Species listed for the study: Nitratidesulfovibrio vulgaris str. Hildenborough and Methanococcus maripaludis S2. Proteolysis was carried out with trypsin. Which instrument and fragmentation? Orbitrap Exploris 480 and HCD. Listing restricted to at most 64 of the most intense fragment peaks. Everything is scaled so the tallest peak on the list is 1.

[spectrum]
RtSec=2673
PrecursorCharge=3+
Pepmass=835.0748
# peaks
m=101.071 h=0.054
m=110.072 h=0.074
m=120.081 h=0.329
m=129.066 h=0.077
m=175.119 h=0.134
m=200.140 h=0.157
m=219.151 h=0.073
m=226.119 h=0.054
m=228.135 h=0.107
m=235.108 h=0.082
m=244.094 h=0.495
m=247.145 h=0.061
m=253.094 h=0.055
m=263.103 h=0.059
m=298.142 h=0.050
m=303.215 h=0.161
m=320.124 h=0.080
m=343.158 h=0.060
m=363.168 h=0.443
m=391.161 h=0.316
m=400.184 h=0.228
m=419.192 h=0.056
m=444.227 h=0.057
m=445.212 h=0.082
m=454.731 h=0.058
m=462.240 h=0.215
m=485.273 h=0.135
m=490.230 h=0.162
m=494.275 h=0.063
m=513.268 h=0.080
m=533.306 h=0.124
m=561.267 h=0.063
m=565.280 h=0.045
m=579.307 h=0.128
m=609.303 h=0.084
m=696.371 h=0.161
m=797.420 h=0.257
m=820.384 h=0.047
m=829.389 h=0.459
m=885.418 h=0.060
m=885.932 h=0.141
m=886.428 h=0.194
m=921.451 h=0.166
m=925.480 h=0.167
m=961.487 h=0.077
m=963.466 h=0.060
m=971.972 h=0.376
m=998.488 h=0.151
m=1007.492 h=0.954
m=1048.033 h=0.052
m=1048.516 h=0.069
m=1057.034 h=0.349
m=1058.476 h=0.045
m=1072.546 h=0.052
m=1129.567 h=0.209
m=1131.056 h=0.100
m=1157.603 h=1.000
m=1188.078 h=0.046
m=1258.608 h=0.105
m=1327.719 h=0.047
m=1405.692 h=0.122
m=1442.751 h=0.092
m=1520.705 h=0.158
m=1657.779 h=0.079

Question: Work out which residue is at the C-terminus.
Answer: Arginine (R)

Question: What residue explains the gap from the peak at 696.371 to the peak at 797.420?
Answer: The distance between the peaks is 101.049, which fits the residue mass of threonine (T), 101.048.

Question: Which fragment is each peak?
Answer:
- a2, 101.071
- H immonium, 110.072
- F immonium, 120.081
- b2, 129.066
- y1, 175.119
- internal FV-CO, 219.151
- internal DF-CO, 235.108
- b3, 244.094
- internal FV, 247.145
- internal HD, 253.094
- internal DF, 263.103
- y2, 303.215
- internal GDF, 320.124
- a4, 363.168
- b4, 391.161
- internal GDFV, 419.192
- y7-NH3++, 454.731
- a5, 462.240
- b5, 490.230
- y4, 533.306
- b6, 561.267
- y9++, 565.280
- y5, 696.371
- y6, 797.420
- y13-H2O++, 820.384
- y13++, 829.389
- y14++, 885.932
- y14++ isotope, 886.428
- y15++, 921.451
- y7, 925.480
- y16-NH3++, 963.466
- y16++, 971.972
- y17-H2O++, 998.488
- y17++, 1007.492
- y18-H2O++, 1048.033
- y18-NH3++, 1048.516
- y18++, 1057.034
- y8, 1072.546
- y9, 1129.567
- y20++, 1188.078
- y10, 1258.608
- y11, 1405.692
- y12, 1520.705
- y13, 1657.779

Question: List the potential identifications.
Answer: AGDFVATAIHDFEGFQTYTEKR
ID confidence: 0.99
Apparently also in the isolation window: NIDGLPVEDAMNLLR (2+), giving b2 228.135, b4 400.184, b5 513.268, y8 961.487, y10 1157.603